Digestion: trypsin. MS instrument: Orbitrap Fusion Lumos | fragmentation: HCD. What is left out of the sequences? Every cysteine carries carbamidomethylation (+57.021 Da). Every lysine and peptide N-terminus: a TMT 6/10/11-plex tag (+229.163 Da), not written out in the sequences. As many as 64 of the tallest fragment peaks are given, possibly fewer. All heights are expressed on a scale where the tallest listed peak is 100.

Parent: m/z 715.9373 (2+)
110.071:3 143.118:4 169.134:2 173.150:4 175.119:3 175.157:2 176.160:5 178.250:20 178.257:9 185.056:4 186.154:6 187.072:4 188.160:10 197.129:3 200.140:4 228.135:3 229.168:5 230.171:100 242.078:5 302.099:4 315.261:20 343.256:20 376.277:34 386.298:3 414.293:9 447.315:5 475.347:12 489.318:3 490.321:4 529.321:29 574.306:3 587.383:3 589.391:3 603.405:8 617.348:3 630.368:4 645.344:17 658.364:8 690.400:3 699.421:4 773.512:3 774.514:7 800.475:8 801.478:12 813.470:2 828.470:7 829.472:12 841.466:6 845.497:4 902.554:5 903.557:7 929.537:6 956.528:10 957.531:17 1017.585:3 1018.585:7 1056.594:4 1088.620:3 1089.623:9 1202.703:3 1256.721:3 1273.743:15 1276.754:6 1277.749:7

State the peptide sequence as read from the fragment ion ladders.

Precursor m/z = 715.9373, charge = 2+, neutral mass = 1429.860 Da.

With water plus a proton (19.018) as the starting point, the y ladder from the C-terminus reads:
y1 376.277: +357.259 = K(+229.16)
y2 475.347: +99.070 = V
y3 603.405: +128.058 = Q
y5 773.512: +170.107 = a gap that may be A + V, or G + L/I (this step gives no order)
y6 902.554: +129.042 = E
y7 1017.585: +115.031 = D
y8 1088.620: +71.035 = A
MH+ exceeds the last y ion by 342.25, corresponding to L/I with the terminal +229.16

b ions, from the N-terminus, starting at a proton (1.007):
b1 343.256: +342.249 = L/I with the terminal +229.16
b2 414.293: +71.037 = A
b3 529.321: +115.028 = D
b4 658.364: +129.043 = E
b6 828.470: +170.106 = a gap that may be A + V, or G + L/I (this step gives no order)
b7 956.528: +128.058 = Q
Remaining mass between the last b ion and MH+ - H2O: 456.33 = a gap that may be K(+229.16) + V (this step gives no order)

These singly charged ions give only part of the sequence: LADE<gap 170.106>QVK. L is written for L/I.

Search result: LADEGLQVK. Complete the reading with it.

170.106 = GL (calculated 170.106)
Calculated mass 1429.855 Da; observed 1429.860 Da.

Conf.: confident, 99%
Annotated peaks: [(230.171, "cleaved tag"), (302.099, "internal DEG"), (315.261, "a1"), (343.256, "b1"), (376.277, "y1"), (386.298, "a2"), (414.293, "b2"), (475.347, "y2"), (529.321, "b3"), (603.405, "y3"), (630.368, "a4"), (658.364, "b4"), (773.512, "y5"), (800.475, "a6"), (828.470, "b6"), (902.554, "y6"), (956.528, "b7"), (1017.585, "y7"), (1088.620, "y8")]